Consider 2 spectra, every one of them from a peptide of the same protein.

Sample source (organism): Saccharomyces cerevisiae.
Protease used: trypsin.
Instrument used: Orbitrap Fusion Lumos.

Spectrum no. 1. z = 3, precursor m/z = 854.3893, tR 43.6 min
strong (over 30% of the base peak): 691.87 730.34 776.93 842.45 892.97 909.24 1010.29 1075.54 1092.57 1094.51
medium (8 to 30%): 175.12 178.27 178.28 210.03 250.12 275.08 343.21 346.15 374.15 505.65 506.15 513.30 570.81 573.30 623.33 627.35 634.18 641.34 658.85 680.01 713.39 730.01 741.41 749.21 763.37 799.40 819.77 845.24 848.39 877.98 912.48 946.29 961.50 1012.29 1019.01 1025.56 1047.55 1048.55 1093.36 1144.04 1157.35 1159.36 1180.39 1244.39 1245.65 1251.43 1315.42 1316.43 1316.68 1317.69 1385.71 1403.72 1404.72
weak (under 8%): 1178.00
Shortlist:
#1 C(+57.02)NVC(+47.98)DHTMAVEIDRGVIQEPAR - 90%
Annotated peaks: y(1) 175.12, b(2) 275.08, y(3) 343.21, a(3) 346.15, b(3) 374.15, y(9)^2 513.30, y(10)^2 570.81, y(11)^2 627.35, y(12)^2 691.87, y(6) 713.39, y(19)^3 730.01, y(19)^3 iso1 730.34, y(13)^2 741.41, y(14)^2 776.93, y(15)^2 842.45, precursor-H2O^3 848.39, y(16)^2 892.97, y(17)^2 961.50, y(18)^2 1019.01, y(19)^2 1094.51, y(20)^2 1144.04

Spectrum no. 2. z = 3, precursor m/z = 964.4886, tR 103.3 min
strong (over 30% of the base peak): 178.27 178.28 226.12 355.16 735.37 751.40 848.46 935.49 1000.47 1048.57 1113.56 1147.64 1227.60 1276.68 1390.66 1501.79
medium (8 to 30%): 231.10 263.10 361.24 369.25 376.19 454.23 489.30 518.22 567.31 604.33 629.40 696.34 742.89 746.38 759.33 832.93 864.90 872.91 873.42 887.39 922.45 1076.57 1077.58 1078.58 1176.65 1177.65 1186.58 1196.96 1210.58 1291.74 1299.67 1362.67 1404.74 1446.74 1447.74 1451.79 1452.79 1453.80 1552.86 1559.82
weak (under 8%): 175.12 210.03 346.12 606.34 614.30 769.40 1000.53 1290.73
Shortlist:
#1 TEDLYHQLLNYPQEVISIMDQTIK - 99%
Annotated peaks: internal PQ 226.12, b(2) 231.10, b(3) 346.12, internal PQE 355.16, y(3) 361.24, internal PQEV 454.23, y(4) 489.30, internal YPQE 518.22, internal PQEVI 567.31, y(5) 604.33, b(10)^2 614.30, y(6) 735.37, y(13)-NH3^2 742.89, y(13)^2 751.40, b(6) 759.33, y(14)^2 832.93, y(7) 848.46, b(14)^2 872.91, b(14)^2 iso1 873.42, b(7) 887.39, b(15)^2 922.45, y(8) 935.49, b(8) 1000.47, y(9) 1048.57, b(9) 1113.56, y(10) 1147.64, b(10)-NH3 1210.58, b(10) 1227.60, y(11) 1276.68, a(11) 1362.67, b(11) 1390.66, y(12) 1404.74, y(13) 1501.79

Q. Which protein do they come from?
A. DNA replication licensing factor MCM4 (MCM4, P30665).

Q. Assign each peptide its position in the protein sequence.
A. TEDLYHQLLNYPQEVISIMDQTIK (254-277), CNVCDHTMAVEIDRGVIQEPAR (349-370).

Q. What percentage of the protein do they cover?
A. 5%, that is 46 of 933 residues.